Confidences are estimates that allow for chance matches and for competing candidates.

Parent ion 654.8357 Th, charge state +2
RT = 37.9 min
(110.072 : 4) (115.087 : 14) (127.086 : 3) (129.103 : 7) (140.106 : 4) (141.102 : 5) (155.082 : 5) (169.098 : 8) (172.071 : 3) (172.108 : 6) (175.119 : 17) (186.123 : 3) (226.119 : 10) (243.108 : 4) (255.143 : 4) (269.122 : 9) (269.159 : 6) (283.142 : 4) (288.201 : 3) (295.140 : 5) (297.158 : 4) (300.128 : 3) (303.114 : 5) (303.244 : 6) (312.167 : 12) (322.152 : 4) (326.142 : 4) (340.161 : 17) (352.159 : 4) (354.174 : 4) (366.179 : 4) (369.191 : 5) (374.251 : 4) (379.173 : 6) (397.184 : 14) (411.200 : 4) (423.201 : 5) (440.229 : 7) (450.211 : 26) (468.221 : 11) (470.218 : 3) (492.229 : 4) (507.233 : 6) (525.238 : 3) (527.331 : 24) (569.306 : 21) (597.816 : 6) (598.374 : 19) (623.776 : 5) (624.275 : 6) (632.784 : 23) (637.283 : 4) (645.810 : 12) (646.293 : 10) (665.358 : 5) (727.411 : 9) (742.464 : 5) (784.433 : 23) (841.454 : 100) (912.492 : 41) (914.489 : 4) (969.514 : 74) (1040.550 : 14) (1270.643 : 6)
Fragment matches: y1 +R 175.119, y2 +L 288.201, y5 +PAA 527.331, y6 +A 598.374, y7 +E 727.411, y8 +G 784.433, y9 +G 841.454, y10 +A 912.492, y11 +G 969.514, y12 +A 1040.550, y13(2+) +P 569.306, y14(2+) +G 597.816, b3 +GGG 172.071, b4 +P 269.122, b5 +A 340.161, b6 +G 397.184, b7 +A 468.221, b8 +G 525.238, b5-H2O 322.152, b6-H2O 379.173, b7-H2O 450.211, b8-H2O 507.233, a5 312.167, a6 369.191, a7 440.229, int GP-CO 127.086, int PA-CO 141.102, int GP 155.082, int PA 169.098, int GPA 226.119, int GAGG 243.108, int GGPA 283.142, int PAGA 297.158, int PAGAGG 411.200
Interpretation: GGGPAGAGGEAPAALR, probability 0.99
Molecular formula: C54H89N19O19
Calculated mass: 1307.6582 Da
Explained intensity: 75%
Backbone bonds with an ion: 12 of 15
Source protein: Exosome complex component MTR3 (EXOSC6, Q5RKV6)
Location: 78-93
Neutral mass: 1307.657 Da
Residues whose order the peaks leave open: P12-A14

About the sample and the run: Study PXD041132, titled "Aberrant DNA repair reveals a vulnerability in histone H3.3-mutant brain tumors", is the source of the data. Taxonomy: Homo sapiens. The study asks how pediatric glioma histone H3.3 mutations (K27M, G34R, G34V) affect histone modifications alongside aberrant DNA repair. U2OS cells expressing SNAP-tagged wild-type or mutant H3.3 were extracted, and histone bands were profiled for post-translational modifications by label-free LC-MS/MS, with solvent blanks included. Sample conditions: strain: U2OS; material: cells (histone gel bands from total extract). Protein digestion was performed with trypsin. These are HCD spectra acquired on Q Exactive HF.